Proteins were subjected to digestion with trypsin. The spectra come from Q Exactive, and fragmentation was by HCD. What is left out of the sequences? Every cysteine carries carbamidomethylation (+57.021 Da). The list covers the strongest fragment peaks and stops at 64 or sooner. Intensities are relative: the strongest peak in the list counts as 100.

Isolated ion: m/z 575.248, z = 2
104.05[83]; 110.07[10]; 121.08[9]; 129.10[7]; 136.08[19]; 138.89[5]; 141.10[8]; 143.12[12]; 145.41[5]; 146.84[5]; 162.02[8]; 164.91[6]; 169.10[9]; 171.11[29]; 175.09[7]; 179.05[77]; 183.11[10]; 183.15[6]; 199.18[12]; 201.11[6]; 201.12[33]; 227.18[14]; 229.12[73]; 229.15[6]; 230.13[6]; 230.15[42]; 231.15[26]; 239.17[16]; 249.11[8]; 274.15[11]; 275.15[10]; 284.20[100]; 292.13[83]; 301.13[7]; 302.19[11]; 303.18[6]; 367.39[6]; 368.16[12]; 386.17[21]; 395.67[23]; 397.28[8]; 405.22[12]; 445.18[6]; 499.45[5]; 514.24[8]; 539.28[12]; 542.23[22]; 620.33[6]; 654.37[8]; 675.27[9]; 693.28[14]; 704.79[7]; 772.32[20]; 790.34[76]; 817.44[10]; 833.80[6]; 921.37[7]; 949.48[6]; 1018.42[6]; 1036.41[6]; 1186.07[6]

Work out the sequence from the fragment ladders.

Precursor (2+) at m/z 575.248: neutral mass 1148.481 Da.

Beginning at water plus a proton (19.018), read the y ions from the C-terminus:
y2 249.11: +230.09 = possibly E + T, or M + V
y3 386.17: +137.06 = H
y 693.28: +307.11 = possibly C(+57.02) + F
y 790.34: +97.06 = P
y 921.37: +131.03 = M
y 1036.41: +115.04 = D
MH+ exceeds the last y ion by 113.08, corresponding to L/I

b ladder as read from the N-terminus, with a proton (1.007) as the base:
b2 229.12: +228.11 = possibly D + L/I, or E + V, or M + P
b 514.24: +285.12 = residues not identified by this step

Given the precursor mass, the b ion at 514.24 and the y ion at 693.28 break bonds that are 57.02 apart: G
Given the precursor mass, the b ion at 514.24 and the y ion at 386.17 break bonds that are 250.09 apart: possibly S + Y

Result: LDMPG<gap 250.09>H<gap 230.09>, incomplete where a mass is shown. Mass does not tell L from I, so L stands for either.

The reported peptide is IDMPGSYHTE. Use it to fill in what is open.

SY weighs 250.095, for the gap of 250.09.
TE weighs 230.090, for the gap of 230.09.
The whole peptide comes to 1148.481 Da, against 1148.481 measured.

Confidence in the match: high, 99%
Labelled peaks:
249.11	y2
386.17	y3
693.28	y6
790.34	y7
395.67	y7++
921.37	y8
1036.41	y9
229.12	b2
514.24	b5
368.16	y3-H2O
675.27	y6-H2O
772.32	y7-H2O
201.12	a2
445.18	int GSYH
542.23	int PGSYH
104.05	immonium M
110.07	immonium H
136.08	immonium Y